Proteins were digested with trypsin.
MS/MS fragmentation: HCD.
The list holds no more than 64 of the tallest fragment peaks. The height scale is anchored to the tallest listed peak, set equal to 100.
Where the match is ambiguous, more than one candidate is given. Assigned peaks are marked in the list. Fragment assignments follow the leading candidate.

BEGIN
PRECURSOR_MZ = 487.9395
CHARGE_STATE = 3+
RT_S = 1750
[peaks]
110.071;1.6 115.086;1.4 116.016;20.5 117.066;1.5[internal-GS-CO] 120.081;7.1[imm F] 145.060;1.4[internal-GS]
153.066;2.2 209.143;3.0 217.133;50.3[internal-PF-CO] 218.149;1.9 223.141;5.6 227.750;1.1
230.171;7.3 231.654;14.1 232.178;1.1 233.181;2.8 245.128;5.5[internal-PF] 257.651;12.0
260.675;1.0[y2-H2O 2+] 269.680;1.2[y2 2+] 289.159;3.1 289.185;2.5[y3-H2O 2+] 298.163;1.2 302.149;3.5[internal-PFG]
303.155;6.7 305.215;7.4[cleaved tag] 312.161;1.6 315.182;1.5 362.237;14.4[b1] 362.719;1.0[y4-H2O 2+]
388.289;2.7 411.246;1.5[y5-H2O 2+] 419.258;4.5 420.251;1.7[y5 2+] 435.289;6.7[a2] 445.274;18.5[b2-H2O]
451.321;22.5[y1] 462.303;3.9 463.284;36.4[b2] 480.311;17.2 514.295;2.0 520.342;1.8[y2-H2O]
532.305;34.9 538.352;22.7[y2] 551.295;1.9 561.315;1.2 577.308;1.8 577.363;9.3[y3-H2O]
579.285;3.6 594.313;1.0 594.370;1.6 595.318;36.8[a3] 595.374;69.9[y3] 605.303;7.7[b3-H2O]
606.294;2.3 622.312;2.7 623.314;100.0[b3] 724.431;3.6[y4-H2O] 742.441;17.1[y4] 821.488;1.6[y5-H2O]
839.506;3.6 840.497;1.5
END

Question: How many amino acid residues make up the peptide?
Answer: 8 amino acid residues.

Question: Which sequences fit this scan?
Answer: [TMTpro]-GTC[Carbamidomethyl]PFGSK[TMTpro] 99%

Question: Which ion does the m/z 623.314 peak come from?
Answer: The annotation at m/z 623.314 is b3, which stands for the first 3 residues (GTC), charge 1+.

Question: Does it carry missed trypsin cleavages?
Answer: No missed cleavages.

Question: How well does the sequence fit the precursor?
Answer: Theoretical m/z = 487.9387, thus error = +1.6 ppm.

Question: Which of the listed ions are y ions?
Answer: y1, y2, y3, y4 and y5.